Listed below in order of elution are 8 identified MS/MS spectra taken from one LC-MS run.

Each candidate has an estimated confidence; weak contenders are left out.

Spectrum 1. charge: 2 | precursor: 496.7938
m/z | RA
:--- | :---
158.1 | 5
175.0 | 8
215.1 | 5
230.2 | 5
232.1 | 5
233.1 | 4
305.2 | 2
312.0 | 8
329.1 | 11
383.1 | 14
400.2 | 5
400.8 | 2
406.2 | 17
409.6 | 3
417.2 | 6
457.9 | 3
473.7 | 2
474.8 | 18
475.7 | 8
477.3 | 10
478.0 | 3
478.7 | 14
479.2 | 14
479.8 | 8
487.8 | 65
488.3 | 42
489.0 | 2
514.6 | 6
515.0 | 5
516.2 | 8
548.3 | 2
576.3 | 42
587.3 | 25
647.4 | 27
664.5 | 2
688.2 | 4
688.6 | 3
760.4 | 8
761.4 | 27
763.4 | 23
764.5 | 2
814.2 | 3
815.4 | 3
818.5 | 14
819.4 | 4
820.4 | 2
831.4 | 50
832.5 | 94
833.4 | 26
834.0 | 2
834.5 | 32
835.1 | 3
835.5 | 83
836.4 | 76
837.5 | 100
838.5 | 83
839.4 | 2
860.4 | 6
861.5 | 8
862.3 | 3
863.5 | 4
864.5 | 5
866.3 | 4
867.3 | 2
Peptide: [TMTpro]-TAVANGR - 0.99
Error: -0.5 ppm
Share of listed intensity explained: 26%
Observed mass: 991.573 Da
Explained peaks:
mz,ion
158.1,y(1)-NH3
175.0,y(1)
215.1,y(2)-NH3
232.1,y(2)
329.1,y(3)-NH3
400.2,y(4)-NH3
406.2,b(1)
417.2,y(4)
477.3,b(2)
487.8,prec-H2O 2+
516.2,y(5)
548.3,a(3)
576.3,b(3)
587.3,y(6)
647.4,b(4)
761.4,b(5)
818.5,b(6)
819.4,b(6) isotope

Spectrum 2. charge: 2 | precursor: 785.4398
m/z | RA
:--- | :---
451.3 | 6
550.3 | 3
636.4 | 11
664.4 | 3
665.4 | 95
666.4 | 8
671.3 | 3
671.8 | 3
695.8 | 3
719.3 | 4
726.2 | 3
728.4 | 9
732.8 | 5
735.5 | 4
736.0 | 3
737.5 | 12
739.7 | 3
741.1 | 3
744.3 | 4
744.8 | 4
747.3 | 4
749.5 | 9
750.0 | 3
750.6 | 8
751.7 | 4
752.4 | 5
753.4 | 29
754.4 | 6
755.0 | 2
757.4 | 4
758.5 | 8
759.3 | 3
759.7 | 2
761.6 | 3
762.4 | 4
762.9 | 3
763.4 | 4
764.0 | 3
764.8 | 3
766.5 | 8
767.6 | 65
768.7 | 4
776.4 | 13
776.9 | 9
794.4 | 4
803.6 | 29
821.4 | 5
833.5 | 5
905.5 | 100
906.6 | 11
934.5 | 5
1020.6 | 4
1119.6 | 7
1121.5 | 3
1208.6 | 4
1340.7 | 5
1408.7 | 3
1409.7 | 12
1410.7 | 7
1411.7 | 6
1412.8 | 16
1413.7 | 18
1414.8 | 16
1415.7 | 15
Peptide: [TMTpro]-GSTDPATGQK[TMTpro] - 0.99
Error: -0.3 ppm
Share of listed intensity explained: 44%
Observed mass: 1568.865 Da
Explained peaks:
mz,ion
451.3,y(1)
550.3,b(3)
636.4,y(3)
665.4,b(4)
666.4,b(4) isotope
737.5,y(4)
744.3,b(5)-H2O
762.4,b(5)
776.4,prec-H2O 2+
833.5,b(6)
905.5,y(6)
906.6,y(6) isotope
934.5,b(7)
1020.6,y(7)
1119.6,b(9)
1208.6,y(9)

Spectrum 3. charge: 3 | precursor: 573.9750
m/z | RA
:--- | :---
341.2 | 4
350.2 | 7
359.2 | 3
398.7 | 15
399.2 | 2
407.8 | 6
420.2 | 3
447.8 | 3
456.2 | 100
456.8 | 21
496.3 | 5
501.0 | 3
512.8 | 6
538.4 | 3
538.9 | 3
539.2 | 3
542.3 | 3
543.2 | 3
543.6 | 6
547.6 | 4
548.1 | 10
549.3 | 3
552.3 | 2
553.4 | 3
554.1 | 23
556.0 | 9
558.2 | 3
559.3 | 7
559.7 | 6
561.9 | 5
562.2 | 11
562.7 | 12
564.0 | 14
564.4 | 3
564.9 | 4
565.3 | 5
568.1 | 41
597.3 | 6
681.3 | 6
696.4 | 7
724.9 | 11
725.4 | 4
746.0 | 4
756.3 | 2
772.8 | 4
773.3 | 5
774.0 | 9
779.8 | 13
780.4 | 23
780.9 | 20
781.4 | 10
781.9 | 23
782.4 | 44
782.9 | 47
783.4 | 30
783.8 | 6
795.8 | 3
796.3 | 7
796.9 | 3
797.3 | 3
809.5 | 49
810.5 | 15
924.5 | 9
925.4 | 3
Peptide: [TMTpro]-YGRDDLVTHSPR - 0.99
Error: +0.4 ppm
Share of listed intensity explained: 39%
Observed mass: 1718.903 Da
Explained peaks:
mz,ion
359.2,y(3)
398.7,b(4) 2+
456.2,b(5) 2+
496.3,y(4)
562.7,b(7) 2+
568.1,prec-H2O 3+
597.3,y(5)
696.4,y(6)
724.9,b(10) 2+
796.3,b(4)
809.5,y(7)
810.5,y(7) isotope
924.5,y(8)
925.4,y(8) isotope

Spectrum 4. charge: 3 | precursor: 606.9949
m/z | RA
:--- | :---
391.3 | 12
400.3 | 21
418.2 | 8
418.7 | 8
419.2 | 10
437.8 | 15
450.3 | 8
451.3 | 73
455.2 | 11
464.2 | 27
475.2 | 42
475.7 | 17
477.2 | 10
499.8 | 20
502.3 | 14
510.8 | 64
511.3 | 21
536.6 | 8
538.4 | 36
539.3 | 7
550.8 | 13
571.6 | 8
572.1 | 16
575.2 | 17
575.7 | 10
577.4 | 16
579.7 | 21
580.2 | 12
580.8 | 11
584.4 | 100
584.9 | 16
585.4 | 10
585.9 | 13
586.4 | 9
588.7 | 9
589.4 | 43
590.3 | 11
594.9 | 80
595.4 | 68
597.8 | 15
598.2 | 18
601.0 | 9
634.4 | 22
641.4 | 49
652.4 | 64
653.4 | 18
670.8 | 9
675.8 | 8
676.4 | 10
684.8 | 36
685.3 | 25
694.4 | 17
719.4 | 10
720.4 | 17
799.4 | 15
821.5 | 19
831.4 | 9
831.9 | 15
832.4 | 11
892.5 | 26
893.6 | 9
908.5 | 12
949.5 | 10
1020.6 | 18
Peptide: [TMTpro]-IC[Carbamidomethyl]AATAGAM[Oxidation]GGSK[TMTpro] - 0.99
Error: +0.2 ppm
Share of listed intensity explained: 55%
Observed mass: 1817.963 Da
Explained peaks:
mz,ion
418.2,b(1)
451.3,y(1)
464.2,y(7) 2+
475.2,b(7) 2+
499.8,y(8) 2+
510.8,b(8) 2+
538.4,y(2)
539.3,y(2) isotope
550.8,y(9) 2+
584.4,b(9) 2+
595.4,y(3)
634.4,y(4)-H2O
641.4,b(11) 2+
652.4,y(4)
653.4,y(4) isotope
684.8,b(12) 2+
720.4,b(4)
799.4,y(5)
821.5,b(5)
892.5,b(6)
893.6,b(6) isotope
949.5,b(7)
1020.6,b(8)

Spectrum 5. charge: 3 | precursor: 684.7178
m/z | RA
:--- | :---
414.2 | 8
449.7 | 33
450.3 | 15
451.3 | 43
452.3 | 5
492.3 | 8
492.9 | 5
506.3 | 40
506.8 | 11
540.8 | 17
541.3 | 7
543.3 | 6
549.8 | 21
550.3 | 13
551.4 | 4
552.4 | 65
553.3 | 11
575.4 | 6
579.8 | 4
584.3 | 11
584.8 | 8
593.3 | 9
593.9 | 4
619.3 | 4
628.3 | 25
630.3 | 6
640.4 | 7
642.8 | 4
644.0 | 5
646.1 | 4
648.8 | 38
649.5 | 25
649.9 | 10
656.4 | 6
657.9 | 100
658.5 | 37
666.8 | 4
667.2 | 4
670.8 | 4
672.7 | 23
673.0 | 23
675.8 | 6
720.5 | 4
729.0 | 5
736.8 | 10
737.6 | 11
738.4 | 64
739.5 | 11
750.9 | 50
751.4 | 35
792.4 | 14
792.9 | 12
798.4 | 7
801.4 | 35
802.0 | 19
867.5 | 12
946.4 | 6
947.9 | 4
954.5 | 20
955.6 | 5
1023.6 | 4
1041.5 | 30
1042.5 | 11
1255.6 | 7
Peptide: [TMTpro]-THLGNALSSEWTK[TMTpro] - 0.99
Error: +0.9 ppm
Share of listed intensity explained: 63%
Observed mass: 2051.132 Da
Explained peaks:
mz,ion
414.2,b(5) 2+
449.7,b(6) 2+
451.3,y(1)
452.3,y(1) isotope
506.3,b(7) 2+
540.8,b(8)-H2O 2+
543.3,b(2)
549.8,b(8) 2+ or y(12) 3+
552.4,y(2)
553.3,y(2) isotope
584.3,b(9)-H2O 2+
593.3,b(9) 2+
648.8,b(10)-H2O 2+
656.4,b(3)
657.9,b(10) 2+
720.5,y(3)-H2O
738.4,y(3)
739.5,y(3) isotope
750.9,b(11) 2+
792.4,b(12)-H2O 2+
801.4,b(12) 2+
867.5,y(4)
954.5,y(5)
955.6,y(5) isotope
1041.5,y(6)
1042.5,y(6) isotope

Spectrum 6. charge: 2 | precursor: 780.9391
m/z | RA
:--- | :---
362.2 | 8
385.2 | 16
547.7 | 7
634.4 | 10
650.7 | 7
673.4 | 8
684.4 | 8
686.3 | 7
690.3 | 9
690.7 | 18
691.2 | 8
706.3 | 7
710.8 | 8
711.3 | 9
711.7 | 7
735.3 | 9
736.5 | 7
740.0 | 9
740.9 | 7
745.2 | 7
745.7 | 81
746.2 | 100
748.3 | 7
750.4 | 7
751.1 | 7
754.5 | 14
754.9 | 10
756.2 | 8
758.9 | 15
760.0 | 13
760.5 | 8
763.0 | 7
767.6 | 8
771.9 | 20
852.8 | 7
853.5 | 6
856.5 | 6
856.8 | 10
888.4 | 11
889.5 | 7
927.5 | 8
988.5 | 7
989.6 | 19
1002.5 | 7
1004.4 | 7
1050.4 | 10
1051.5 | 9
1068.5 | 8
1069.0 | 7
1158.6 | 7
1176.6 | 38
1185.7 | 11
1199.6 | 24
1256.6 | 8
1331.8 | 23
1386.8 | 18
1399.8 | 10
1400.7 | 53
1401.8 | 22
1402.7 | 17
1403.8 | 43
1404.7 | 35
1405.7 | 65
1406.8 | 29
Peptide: [TMTpro]-GPLTSWTEPLR - 0.90
Error: +0.3 ppm
Share of listed intensity explained: 18%
Observed mass: 1559.864 Da
Explained peaks:
mz,ion
362.2,b(1)
385.2,y(3)
673.4,b(4)
760.5,b(5)
771.9,prec-H2O 2+
888.4,y(7)
889.5,y(7) isotope
989.6,y(8)
1158.6,b(8)-H2O
1176.6,b(8)
1199.6,y(10)
1386.8,b(10)

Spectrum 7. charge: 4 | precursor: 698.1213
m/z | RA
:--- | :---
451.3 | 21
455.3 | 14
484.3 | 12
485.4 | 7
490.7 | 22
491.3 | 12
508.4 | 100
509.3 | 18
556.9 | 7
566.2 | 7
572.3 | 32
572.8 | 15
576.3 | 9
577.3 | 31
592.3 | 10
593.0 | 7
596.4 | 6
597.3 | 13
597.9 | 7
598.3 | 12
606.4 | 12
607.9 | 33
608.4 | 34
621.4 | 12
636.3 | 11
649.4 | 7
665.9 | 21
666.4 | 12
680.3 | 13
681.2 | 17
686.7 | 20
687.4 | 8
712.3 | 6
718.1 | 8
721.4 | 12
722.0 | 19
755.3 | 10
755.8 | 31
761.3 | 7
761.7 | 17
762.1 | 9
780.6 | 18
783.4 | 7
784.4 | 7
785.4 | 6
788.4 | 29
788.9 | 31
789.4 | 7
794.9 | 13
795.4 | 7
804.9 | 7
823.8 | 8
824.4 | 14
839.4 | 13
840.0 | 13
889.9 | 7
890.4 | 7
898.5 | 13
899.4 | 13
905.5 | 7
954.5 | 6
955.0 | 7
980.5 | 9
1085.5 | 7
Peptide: [TMTpro]-ALGYEAAYAGTSFATFDQLGK[TMTpro] - 0.90
Error: -0.3 ppm
Share of listed intensity explained: 42%
Observed mass: 2788.456 Da
Explained peaks:
mz,ion
451.3,y(1)
508.4,y(2)
509.3,y(2) isotope
556.9,y(7) 2+
572.3,b(8) 2+
592.3,y(8) 2+
607.9,b(9) 2+
621.4,y(3)
636.3,b(10) 2+
665.9,y(9) 2+
686.7,b(11) 2+
721.4,b(12)-H2O 2+
788.9,y(12) 2+
794.9,b(13)-H2O 2+
823.8,y(13) 2+
839.4,b(14) 2+
889.9,b(15) 2+
905.5,y(14) 2+
954.5,b(16)-H2O 2+
980.5,b(7)

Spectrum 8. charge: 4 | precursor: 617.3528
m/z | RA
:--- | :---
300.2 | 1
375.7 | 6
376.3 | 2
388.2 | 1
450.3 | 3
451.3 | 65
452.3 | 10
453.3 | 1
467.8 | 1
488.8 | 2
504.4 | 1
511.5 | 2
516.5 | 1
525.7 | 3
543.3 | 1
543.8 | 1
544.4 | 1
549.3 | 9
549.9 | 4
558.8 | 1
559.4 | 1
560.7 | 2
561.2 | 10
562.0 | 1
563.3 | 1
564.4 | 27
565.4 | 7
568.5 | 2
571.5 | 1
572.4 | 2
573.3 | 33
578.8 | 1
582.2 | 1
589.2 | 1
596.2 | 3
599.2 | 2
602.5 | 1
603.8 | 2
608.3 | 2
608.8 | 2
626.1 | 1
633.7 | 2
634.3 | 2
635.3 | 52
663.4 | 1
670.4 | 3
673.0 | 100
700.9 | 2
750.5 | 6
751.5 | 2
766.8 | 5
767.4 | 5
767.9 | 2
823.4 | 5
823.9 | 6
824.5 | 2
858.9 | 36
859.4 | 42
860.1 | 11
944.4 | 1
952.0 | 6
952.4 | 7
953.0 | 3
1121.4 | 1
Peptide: [TMTpro]-AVEHVYEATLDLAWLK[TMTpro] - 0.99
Error: +0.2 ppm
Share of listed intensity explained: 34%
Observed mass: 2465.382 Da
Explained peaks:
mz,ion
375.7,y(3) 2+
451.3,y(1)
452.3,y(1) isotope
564.4,y(2)
565.4,y(2) isotope
750.5,y(3)
751.5,y(3) isotope
766.8,b(11) 2+
859.4,b(13) 2+
952.0,b(14) 2+

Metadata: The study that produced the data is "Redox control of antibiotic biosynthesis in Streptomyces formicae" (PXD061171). The sample originates from Streptomyces formicae. Sample conditions: material: whole-cell biomass; medium: SFM agar; time: 5 days growth. The peptides result from digestion with trypsin. Spectra from Orbitrap Eclipse, fragmentation method CID. Fragment tolerance: 0.5 m/z.